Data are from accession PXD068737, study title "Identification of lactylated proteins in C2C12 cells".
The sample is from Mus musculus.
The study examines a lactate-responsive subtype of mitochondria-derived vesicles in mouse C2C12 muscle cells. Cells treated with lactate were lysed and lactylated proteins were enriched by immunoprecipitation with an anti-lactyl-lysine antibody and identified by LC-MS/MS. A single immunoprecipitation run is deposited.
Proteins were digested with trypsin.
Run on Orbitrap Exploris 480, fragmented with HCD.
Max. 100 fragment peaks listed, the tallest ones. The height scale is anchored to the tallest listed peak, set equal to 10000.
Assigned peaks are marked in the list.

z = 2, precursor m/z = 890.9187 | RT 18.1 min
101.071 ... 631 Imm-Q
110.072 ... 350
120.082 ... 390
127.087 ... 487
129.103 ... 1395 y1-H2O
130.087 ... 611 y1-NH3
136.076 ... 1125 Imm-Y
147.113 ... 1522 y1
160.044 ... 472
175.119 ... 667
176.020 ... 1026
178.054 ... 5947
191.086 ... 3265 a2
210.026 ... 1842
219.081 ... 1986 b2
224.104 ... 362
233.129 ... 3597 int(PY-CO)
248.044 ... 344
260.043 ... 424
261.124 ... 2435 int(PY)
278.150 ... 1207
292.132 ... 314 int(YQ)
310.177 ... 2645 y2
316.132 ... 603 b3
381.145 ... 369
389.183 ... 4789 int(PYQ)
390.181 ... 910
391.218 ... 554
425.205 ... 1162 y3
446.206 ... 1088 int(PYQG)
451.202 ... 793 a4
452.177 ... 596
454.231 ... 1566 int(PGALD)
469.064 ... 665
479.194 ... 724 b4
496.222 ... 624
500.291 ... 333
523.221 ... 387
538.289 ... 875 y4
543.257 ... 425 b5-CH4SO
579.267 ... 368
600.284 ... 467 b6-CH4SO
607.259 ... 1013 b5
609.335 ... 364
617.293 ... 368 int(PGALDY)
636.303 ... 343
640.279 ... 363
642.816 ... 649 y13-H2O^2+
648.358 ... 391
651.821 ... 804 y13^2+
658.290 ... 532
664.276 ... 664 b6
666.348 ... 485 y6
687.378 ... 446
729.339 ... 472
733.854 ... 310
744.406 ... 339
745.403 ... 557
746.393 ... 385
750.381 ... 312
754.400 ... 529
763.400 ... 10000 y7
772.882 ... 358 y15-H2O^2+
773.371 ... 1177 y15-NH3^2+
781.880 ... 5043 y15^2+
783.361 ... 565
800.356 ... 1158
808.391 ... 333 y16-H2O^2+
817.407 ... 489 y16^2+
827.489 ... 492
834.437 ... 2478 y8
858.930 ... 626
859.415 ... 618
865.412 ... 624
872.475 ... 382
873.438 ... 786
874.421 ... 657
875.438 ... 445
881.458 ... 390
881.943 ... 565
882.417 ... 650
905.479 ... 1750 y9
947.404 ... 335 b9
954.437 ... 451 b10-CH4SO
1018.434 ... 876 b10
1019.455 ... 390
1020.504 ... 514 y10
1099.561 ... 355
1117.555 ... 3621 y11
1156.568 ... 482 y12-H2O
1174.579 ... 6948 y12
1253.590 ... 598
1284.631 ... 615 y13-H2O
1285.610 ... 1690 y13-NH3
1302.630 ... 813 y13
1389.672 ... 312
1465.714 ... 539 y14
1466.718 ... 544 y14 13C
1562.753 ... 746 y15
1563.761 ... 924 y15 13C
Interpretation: M[+15.9949]APYQGPDAAPGALDYK, 99%
PTMs: oxidation on M1
Formula: C79H117N19O26S
Calculated monoisotopic mass: 1779.8138 Da
Error: +5.1 ppm
Explained intensity: 70%
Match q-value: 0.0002
Protein match: Alpha-actinin-4 (Actn4, P57780)